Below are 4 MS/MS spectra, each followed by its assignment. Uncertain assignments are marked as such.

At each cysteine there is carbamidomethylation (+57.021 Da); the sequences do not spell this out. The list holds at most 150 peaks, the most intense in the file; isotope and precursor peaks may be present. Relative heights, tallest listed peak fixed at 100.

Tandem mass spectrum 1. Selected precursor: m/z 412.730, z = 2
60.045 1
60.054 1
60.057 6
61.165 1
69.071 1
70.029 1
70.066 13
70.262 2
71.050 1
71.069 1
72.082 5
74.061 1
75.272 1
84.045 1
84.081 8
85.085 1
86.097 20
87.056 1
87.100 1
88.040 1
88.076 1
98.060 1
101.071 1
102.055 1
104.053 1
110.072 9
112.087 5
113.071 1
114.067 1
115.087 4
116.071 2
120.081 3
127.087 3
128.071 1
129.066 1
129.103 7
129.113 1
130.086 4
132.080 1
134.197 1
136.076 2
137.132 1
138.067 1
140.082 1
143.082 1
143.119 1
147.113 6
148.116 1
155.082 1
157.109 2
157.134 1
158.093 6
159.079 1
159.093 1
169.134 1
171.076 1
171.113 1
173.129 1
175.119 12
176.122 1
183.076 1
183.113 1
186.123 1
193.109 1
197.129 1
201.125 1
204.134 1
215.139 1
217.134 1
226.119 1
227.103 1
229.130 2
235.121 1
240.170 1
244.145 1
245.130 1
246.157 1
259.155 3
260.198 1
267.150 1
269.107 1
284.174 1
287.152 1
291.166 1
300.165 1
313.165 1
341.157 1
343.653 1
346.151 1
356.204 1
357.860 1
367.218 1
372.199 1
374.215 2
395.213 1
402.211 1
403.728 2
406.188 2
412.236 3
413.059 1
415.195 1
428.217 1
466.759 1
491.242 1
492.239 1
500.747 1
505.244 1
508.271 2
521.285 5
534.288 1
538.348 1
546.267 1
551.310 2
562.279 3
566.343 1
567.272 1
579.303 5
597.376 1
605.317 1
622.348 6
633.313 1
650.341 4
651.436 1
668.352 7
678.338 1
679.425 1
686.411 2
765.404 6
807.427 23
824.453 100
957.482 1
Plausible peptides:
1) RFFGAAR, 98%
Modifications: none; Monoisotopic mass: 823.4453 Da; Explained intensity: 49%; Bond coverage: 6 of 6; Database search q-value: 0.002; Protein: Transcription termination factor Rho (rho, A0A6S5KHF2); Protein positions: 299-305
Identified fragments: 112.087 = imm. R-17, 120.081 = imm. F, 129.113 = a(1), 157.109 = y(1)-18, 158.093 = y(1)-17, 175.119 = y(1), 176.122 = y(1) 13C, 229.130 = y(2)-17, 246.157 = y(2), 287.152 = b(2)-17, 300.165 = y(3)-17, 356.204 = y(4)-18, 374.215 = y(4), 403.728 = precursor-18^2, 491.242 = b(4)-17, 508.271 = b(4), 521.285 = y(5), 551.310 = a(5), 562.279 = b(5)-17, 579.303 = b(5), 622.348 = a(6), 633.313 = b(6)-17, 650.341 = b(6), 668.352 = y(6), 824.453 = precursor

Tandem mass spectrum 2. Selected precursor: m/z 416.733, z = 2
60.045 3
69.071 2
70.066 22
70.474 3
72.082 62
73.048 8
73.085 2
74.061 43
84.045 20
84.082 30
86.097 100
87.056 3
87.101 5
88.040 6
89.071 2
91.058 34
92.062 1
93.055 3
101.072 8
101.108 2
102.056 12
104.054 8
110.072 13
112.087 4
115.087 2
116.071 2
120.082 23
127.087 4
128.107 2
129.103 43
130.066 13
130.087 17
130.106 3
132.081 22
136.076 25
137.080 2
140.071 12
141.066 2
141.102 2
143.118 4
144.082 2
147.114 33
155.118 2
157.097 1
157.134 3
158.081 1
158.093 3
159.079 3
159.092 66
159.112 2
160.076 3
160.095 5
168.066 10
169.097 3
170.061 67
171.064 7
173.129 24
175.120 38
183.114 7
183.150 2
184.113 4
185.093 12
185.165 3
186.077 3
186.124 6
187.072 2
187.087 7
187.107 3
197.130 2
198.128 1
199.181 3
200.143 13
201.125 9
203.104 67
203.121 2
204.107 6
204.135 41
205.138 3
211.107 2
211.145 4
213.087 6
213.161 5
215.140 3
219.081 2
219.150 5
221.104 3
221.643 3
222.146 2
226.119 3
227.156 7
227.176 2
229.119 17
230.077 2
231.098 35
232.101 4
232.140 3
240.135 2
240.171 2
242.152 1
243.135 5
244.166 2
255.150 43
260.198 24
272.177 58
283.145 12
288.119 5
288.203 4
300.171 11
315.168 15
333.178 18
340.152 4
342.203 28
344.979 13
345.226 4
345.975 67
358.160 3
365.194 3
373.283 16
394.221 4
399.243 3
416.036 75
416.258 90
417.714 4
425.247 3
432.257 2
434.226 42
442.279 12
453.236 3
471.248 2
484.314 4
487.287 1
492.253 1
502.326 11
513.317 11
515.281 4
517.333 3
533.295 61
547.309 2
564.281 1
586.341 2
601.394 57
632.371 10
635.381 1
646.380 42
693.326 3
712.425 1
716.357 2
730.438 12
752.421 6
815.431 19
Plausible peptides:
1) WLVTEGK, 98%
Modifications: none; Monoisotopic mass: 831.4491 Da; Explained intensity: 38%; Bond coverage: 6 of 6; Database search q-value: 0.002
Identified fragments: 72.082 = imm. V, 73.085 = imm. V 13C, 74.061 = imm. T, 84.045 = imm. E-18, 84.082 = imm. K-17, 86.097 = imm. L/I, 87.101 = imm. L/I 13C, 101.108 = imm. K, 102.056 = imm. E, 129.103 = y(1)-18, 130.087 = y(1)-17, 130.106 = y(1)-18 13C, 147.114 = y(1), 159.092 = imm. W, 160.095 = imm. W 13C, 186.124 = y(2)-18, 187.107 = y(2)-17, 204.135 = y(2), 205.138 = y(2) 13C, 272.177 = a(2), 288.119 = int. TEG, 300.171 = b(2), 315.168 = y(3)-18, 333.178 = y(3), 399.243 = b(3), 434.226 = y(4), 515.281 = y(5)-18, 533.295 = y(5), 646.380 = y(6)

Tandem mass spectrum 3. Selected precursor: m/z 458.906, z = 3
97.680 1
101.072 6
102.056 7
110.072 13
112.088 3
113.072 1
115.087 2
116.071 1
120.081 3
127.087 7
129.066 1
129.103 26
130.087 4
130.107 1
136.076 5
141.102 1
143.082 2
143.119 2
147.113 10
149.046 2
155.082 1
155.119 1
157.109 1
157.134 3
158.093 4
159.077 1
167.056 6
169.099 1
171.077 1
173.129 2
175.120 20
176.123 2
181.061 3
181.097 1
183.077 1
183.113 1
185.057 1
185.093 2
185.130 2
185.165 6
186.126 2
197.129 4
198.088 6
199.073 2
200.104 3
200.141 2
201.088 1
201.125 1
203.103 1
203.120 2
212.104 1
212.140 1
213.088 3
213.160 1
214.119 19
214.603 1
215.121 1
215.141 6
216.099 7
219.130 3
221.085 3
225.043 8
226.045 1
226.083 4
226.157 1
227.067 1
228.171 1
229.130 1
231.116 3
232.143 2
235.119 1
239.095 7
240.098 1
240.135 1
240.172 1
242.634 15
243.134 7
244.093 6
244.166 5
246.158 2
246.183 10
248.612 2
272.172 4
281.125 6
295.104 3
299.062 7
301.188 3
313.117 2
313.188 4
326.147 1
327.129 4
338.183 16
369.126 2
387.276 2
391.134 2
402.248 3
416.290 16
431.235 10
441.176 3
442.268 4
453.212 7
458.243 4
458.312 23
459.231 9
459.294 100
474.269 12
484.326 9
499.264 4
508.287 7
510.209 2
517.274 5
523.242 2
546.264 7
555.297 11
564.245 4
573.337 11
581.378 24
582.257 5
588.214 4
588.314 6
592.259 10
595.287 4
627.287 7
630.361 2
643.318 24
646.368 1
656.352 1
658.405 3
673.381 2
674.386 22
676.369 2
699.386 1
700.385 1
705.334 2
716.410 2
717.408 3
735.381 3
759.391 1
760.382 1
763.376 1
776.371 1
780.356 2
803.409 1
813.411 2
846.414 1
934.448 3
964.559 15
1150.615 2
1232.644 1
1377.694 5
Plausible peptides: no reliable match

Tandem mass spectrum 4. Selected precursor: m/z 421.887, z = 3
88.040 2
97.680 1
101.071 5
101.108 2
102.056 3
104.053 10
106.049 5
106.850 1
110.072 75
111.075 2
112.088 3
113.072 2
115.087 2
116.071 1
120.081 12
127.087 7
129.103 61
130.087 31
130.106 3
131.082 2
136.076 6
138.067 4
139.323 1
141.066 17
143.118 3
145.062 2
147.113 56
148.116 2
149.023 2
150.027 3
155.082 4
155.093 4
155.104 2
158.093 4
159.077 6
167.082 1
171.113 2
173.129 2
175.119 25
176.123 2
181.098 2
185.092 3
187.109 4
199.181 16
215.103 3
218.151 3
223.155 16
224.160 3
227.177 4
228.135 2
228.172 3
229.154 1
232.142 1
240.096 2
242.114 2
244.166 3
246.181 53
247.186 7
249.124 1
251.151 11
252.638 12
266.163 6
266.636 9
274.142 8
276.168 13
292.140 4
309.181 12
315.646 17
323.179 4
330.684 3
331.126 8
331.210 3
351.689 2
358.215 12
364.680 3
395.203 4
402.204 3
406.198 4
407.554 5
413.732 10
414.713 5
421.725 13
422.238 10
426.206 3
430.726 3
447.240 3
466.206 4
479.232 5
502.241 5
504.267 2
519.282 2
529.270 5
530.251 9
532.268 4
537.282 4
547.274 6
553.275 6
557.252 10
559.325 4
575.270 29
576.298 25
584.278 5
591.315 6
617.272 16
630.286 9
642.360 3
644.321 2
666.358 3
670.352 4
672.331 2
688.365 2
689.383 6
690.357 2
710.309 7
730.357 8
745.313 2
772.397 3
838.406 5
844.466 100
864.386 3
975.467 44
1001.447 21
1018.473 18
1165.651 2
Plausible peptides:
1) IIDDFLEEAAK, 65%
Identified fragments: 88.040 = imm. D, 101.108 = imm. K, 102.056 = imm. E, 120.081 = imm. F, 129.103 = y(1)-18, 130.087 = y(1)-17, 130.106 = y(1)-18 13C, 147.113 = y(1), 148.116 = y(1) 13C, 199.181 = a(2), 218.151 = y(2), 227.177 = b(2), 274.142 = y(5)^2, 330.684 = y(6)^2, 529.270 = y(5)-18, 530.251 = y(5)-17, 547.274 = y(5), 975.467 = b(8)

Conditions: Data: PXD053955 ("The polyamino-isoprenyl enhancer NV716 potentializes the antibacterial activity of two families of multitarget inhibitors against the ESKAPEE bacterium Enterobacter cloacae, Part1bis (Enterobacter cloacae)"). organism=Enterobacter cloacae. The proteins were cleaved with trypsin. The peptides were measured on Q Exactive Plus. Processing: isotope clusters collapsed and converted to charge 1; other peaks left as measured.